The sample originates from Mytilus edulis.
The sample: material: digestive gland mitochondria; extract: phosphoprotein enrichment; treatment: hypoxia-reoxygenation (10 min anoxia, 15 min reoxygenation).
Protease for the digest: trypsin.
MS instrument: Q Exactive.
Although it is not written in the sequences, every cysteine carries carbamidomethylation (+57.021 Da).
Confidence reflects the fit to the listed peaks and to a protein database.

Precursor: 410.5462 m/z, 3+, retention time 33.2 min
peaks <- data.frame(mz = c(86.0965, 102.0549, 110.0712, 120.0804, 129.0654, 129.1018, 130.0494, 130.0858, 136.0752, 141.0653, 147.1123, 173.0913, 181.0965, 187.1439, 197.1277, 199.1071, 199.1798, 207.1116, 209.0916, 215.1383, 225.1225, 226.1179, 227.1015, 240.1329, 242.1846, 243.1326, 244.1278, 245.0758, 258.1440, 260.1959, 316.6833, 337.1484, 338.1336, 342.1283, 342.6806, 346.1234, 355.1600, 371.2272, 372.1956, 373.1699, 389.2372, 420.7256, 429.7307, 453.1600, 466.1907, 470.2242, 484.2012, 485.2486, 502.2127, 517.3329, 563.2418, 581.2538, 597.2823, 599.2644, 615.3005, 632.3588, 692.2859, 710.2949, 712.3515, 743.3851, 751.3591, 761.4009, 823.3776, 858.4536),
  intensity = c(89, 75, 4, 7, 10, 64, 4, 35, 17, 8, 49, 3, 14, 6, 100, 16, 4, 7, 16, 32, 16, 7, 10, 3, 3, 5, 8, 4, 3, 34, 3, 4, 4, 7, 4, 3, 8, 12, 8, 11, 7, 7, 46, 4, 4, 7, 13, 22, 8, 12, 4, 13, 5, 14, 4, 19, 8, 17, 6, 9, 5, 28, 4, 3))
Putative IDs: {"ELEPEDKEIK": "99%"}
Molecular formula: C53H88N12O21 | Cleavages seen: 8 of 9 | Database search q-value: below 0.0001 | Measured neutral mass: 1228.617 Da
Identified fragments:
immonium L/I 86.10
a1 102.05
y1-18 129.10
y1-17 130.09
y1 147.11
EP-28 internal 199.11
EP-18 internal 209.09
a2 215.14
b2-18 225.12
EP internal 227.10
KE-18 internal 240.13
y2-18 242.18
b2 243.13
DK internal 244.13
ED internal 245.08
KE internal 258.14
y2 260.20
y5^2+ 316.68
PED internal 342.13
EDK-18 internal 355.16
y3-18 371.23
y6-18^2+ 372.20
EDK internal 373.17
y3 389.24
y7-18^2+ 420.73
y7^2+ 429.73
PEDK internal 470.22
y8-18^2+ 485.25
EDKE internal 502.21
y4 517.33
PEDKE internal 599.26
y5 632.36
PEDKEI internal 712.35
y6-18 743.39
y6 761.40
b7-18 823.38
y7 858.45